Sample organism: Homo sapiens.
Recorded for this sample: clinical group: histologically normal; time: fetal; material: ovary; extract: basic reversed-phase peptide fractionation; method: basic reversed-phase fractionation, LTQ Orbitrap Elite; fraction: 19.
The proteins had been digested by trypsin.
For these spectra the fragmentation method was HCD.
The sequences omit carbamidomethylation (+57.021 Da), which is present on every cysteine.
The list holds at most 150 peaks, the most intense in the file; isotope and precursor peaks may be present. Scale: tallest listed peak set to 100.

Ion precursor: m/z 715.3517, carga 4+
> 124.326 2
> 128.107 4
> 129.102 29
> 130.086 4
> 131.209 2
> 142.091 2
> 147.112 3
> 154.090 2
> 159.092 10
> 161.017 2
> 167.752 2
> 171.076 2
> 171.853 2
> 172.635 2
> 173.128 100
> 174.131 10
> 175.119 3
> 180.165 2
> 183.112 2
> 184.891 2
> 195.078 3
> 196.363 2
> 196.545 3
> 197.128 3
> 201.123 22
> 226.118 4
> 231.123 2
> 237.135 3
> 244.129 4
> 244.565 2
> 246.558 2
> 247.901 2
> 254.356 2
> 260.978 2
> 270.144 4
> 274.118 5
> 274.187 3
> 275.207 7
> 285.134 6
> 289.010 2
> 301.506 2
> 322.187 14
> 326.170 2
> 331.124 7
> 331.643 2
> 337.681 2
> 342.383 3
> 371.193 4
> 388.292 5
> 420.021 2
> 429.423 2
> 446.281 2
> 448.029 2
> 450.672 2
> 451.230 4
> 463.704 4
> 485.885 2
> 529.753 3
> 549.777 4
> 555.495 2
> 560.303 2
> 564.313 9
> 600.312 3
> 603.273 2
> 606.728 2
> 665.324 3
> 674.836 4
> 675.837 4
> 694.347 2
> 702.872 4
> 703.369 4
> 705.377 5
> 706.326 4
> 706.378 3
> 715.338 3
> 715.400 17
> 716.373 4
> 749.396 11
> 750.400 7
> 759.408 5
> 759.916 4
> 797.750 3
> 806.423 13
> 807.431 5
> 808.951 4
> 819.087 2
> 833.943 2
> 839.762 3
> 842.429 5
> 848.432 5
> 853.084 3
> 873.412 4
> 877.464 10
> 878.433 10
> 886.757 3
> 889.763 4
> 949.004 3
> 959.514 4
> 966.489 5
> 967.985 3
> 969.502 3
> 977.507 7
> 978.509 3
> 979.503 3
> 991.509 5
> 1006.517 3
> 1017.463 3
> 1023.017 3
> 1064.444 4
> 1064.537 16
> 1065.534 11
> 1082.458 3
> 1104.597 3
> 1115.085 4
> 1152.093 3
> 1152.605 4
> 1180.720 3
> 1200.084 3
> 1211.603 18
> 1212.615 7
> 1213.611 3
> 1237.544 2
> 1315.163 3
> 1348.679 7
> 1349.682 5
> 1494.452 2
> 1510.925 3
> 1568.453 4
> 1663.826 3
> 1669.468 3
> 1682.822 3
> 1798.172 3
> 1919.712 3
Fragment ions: y1 = 175.12, y2 = 322.19, y3 = 451.23, y3 2+ = 226.12, y4 = 564.31, y6 = 749.40, y7 = 878.43, y8 = 977.51, y9 = 1064.54, y10 = 1211.60, y11 2+ = 674.84, y16 2+ = 949.00, y17 2+ = 1006.52, b2 = 201.12, y5-H2O 2+ = 337.68, b2-H2O = 183.11, a2 = 173.13, internal HF = 285.13, internal TND = 331.12, internal QLE = 371.19, immonium W = 159.09, a2 isotope = 174.13, y6 isotope = 750.40, y8 isotope = 978.51, y9 isotope = 1065.53, y10 isotope = 1212.62, y10 2nd isotope = 1213.61
Putative peptide: SLTNDWEDHLAVKHFSVEGQLEFR with an M+1 precursor
ID confidence: tentative, 55%
Close rivals: SLTN[+0.9840]DWEDHLAVKHFSVEGQLEFR (speculative, 30%)
A deamidated peptide is hard to tell from a heavier isotope of the unmodified one.